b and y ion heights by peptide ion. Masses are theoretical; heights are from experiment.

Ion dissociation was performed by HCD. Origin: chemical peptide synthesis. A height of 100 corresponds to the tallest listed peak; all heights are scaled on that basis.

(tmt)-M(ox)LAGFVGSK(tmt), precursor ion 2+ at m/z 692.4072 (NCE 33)
376.2757 48 y1
377.2056 65 b1
463.3078 20 y2
490.2897 34 b2
504.3080 4 y8²⁺
520.3292 100 y3
561.3268 45 b3
618.3483 15 b4
619.3976 70 y4
765.4167 22 b5
766.4661 24 y5
823.4875 75 y6
864.4851 20 b6
894.5247 59 y7
1007.6087 44 y8

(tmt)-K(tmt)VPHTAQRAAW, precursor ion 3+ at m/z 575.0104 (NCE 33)
205.0972 19 y1
276.1343 6 y2
294.2177 29 b1²⁺
343.7519 100 b2²⁺
392.2783 7 b3²⁺
460.8077 40 b4²⁺
470.7410 8 y8²⁺
511.3316 11 b5²⁺
519.2674 20 y9²⁺
546.8502 6 b6²⁺
587.4281 17 b1
610.8794 7 b7²⁺
631.3311 5 y5
686.4965 19 b2
702.3682 18 y6
759.9671 5 b10²⁺
803.4158 36 y7
940.4748 10 y8
1037.5276 45 y9
1136.5959 4 y10

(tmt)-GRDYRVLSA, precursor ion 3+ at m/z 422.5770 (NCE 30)
177.0870 75 y2
222.1500 19 b2²⁺
279.6635 100 b3²⁺
287.1917 6 b1
443.2928 12 b2
545.3220 19 b7²⁺
708.4039 50 y6
823.4308 12 y7

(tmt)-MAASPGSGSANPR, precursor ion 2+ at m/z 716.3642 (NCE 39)
175.1190 18 y1
272.1717 40 y2
361.2107 86 b1
386.2146 5 y3
421.7094 2 y9²⁺
432.2478 76 b2
503.2849 79 b3
544.2838 3 y5
590.3170 100 b4
601.3052 10 y6
688.3373 5 y7
744.3912 10 b6
745.3588 12 y8
831.4232 11 b7
842.4115 84 y9
888.4446 8 b8
929.4435 41 y10
975.4767 13 b9
1000.4807 42 y11
1046.5138 13 b10
1071.5178 60 y12
1160.5568 21 b11

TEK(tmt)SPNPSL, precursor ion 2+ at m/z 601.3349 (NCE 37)
219.1339 19 y2
316.1867 94 y3
338.1974 6 b4²⁺
443.7452 11 b6²⁺
492.2716 8 b7²⁺
527.2824 8 y5
588.3555 28 b3
675.3875 56 b4
772.4402 4 b5
886.4832 100 b6

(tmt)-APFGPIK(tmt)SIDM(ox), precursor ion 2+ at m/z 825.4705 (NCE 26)
281.0802 1 y2
301.2073 58 b1
398.2601 2 b2
545.3285 6 b3
585.3760 11 b7²⁺
602.3500 6 b4
628.8920 7 b8²⁺
675.3705 35 y10²⁺
685.4340 19 b9²⁺
742.9475 100 b10²⁺
812.4868 4 b6
838.4542 4 y5
1048.5909 4 y7
1105.6124 4 y8
1252.6809 1 y9
1349.7336 27 y10

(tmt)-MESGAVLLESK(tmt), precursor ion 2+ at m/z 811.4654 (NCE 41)
361.2107 44 b1
376.2757 27 y1
463.3078 49 y2
490.2533 46 b2
577.2853 21 b3
592.3503 25 y3
634.3068 52 b4
705.3439 100 b5
804.4123 77 b6
818.5185 18 y5
917.4964 40 b7
988.6240 3 y7
1030.5804 11 b8
1045.6455 4 y8
1132.6775 5 y9
1159.6230 7 b9
1246.6550 1 b10
1261.7201 3 y10

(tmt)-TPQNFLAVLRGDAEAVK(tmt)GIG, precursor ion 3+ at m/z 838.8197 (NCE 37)
331.2179 77 b1
556.3292 5 b3
603.4027 21 y4
651.3724 3 y11²⁺
670.3721 14 b4
685.4113 11 b10²⁺
702.4711 10 y5
707.9144 3 y12²⁺
757.4486 16 y13²⁺
771.4355 33 b12²⁺
773.5082 17 y6
792.9672 7 y14²⁺
817.4406 13 b5
849.5092 6 y15²⁺
871.4753 13 b14²⁺
902.5508 6 y7
906.9939 8 b15²⁺
930.5247 7 b6
973.5880 27 y8
980.0649 10 y17²⁺
1001.5618 14 b7
1044.0941 6 y18²⁺
1092.6206 100 y19²⁺
1100.6301 8 b8
1145.6364 12 y10
1213.7142 3 b9